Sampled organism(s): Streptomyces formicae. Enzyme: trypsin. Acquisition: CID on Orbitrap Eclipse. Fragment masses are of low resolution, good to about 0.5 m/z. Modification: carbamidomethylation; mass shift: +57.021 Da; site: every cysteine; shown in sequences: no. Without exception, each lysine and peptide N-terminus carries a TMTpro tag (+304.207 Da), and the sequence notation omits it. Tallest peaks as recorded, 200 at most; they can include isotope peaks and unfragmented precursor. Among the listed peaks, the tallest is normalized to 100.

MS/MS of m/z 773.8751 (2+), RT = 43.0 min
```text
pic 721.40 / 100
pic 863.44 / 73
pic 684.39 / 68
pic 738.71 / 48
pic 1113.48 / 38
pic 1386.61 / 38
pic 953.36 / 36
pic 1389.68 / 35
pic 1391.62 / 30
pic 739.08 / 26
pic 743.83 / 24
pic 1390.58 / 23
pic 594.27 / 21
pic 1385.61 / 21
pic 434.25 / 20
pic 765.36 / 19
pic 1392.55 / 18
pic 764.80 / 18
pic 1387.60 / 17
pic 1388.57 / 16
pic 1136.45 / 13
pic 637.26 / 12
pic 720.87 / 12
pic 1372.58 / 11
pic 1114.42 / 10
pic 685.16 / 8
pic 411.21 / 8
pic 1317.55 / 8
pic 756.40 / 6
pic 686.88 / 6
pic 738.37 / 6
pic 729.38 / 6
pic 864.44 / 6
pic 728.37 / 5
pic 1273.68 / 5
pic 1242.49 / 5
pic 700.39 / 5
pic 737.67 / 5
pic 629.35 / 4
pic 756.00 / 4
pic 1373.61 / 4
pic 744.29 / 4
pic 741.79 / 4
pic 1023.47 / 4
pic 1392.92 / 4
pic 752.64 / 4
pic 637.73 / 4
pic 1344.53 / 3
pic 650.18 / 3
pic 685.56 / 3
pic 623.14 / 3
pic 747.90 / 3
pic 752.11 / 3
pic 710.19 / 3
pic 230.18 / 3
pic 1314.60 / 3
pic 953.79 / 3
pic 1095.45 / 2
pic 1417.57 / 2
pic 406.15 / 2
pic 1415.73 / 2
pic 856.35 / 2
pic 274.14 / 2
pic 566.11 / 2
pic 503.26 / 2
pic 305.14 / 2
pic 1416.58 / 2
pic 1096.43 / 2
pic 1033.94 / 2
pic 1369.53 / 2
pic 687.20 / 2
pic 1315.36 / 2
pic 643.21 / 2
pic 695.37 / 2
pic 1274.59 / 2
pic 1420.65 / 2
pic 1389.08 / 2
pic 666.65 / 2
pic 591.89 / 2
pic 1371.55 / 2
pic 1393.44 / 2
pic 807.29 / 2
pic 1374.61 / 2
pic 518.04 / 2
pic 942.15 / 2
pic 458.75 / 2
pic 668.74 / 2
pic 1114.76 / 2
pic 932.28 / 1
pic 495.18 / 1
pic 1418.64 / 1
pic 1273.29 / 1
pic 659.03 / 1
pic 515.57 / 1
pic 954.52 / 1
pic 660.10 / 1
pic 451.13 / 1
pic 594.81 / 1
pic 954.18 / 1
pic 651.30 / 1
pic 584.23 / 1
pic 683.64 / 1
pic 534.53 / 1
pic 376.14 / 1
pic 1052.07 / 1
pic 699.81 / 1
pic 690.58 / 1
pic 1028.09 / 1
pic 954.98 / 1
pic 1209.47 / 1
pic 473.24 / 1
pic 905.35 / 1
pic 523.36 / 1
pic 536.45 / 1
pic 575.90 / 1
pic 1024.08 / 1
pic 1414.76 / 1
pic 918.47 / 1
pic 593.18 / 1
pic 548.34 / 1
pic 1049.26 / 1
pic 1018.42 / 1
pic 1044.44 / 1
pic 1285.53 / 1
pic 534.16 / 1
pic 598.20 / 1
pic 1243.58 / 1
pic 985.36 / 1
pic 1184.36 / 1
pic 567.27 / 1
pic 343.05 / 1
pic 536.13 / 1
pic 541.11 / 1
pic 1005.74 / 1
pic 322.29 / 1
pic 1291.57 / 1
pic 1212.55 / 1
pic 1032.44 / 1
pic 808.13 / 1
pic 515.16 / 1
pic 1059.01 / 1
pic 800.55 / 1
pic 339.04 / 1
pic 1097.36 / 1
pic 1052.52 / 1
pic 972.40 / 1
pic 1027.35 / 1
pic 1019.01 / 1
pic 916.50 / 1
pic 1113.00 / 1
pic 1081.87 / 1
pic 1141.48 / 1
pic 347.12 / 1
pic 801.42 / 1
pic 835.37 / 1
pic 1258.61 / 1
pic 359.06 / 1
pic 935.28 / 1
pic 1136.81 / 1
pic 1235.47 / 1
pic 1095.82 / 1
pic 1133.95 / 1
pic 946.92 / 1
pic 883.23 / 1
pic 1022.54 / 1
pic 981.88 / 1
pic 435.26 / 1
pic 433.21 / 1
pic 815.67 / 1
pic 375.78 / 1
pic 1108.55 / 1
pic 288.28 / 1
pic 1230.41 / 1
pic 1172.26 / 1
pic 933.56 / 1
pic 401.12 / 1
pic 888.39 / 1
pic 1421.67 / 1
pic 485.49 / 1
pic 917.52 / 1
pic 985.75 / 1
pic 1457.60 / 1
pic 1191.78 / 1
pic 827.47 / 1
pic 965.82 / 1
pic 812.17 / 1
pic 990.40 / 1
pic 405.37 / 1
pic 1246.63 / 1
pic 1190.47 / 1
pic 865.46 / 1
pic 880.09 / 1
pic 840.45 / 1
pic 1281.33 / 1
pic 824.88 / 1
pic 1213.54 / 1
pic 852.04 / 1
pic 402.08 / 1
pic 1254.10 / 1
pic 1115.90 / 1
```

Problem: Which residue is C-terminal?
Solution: Arginine (R).

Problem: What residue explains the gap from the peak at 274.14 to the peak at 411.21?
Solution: For a gap of 137.07, the match is histidine (H), with residue mass 137.06.

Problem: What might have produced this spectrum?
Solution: ECPGDCIHVR
ID confidence: 99%
Lower-ranked matches: n/a

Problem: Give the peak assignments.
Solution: y2 274.14; y3 411.21; b1 434.25; b1 isotope 435.26; b2 594.27; b8++ 637.26; y5 684.39; precursor-H2O++ 764.80; y7 856.35; b5 863.44; b5 isotope 864.44; y8 953.36; b6 1023.47; y9-H2O 1095.45; y9 1113.48; y9 isotope 1114.42; b7 1136.45; b8 1273.68; b8 isotope 1274.59; b9 1372.58; b9 isotope 1373.61

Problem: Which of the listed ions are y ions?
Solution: y2, y3, y5, y7, y8 and y9.